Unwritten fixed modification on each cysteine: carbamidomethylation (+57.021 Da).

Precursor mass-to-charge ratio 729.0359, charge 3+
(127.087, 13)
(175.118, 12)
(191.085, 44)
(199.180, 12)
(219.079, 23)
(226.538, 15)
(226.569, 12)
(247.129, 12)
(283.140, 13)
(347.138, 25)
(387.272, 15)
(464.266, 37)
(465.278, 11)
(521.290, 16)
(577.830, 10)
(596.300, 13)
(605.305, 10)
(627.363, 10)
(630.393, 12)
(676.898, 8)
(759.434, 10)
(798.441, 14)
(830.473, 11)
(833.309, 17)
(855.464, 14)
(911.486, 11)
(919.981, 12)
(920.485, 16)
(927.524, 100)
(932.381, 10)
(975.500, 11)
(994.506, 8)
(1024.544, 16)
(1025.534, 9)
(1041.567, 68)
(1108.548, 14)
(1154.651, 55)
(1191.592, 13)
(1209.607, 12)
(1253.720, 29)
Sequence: M[+15.9949]AQENGADVVINPAEKDLVR (confident)
Modifications: oxidation on M1; Share of listed intensity explained: 78%; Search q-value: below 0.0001; From protein: Theronine dehydrogenase-like Zn-dependent dehydrogenase (Ferpe_1637, H9UDV2); Location: 215-234
Identified fragments: [(175.118, "y1"), (387.272, "y3"), (630.393, "y5"), (759.434, "y6"), (830.473, "y7"), (927.524, "y8"), (464.266, "y8 2+"), (1041.567, "y9"), (521.290, "y9 2+"), (1154.651, "y10"), (577.830, "y10 2+"), (1253.720, "y11"), (627.363, "y11 2+"), (676.898, "y12 2+"), (798.441, "y15 2+"), (855.464, "y16 2+"), (919.981, "y17 2+"), (219.079, "b2"), (347.138, "b3"), (833.309, "b8"), (932.381, "b9"), (1024.544, "y9-NH3"), (975.500, "y18-NH3 2+"), (283.140, "b3-CH4SO"), (191.085, "a2"), (920.485, "y17 2+ iso1")]

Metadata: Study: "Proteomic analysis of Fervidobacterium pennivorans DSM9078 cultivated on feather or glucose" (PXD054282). Species of origin: Fervidobacterium pennivorans DSM 9078. Experimental condition: strain: DSM 9078; genome: CP003260. enzyme=trypsin. Acquired on Orbitrap Exploris 480.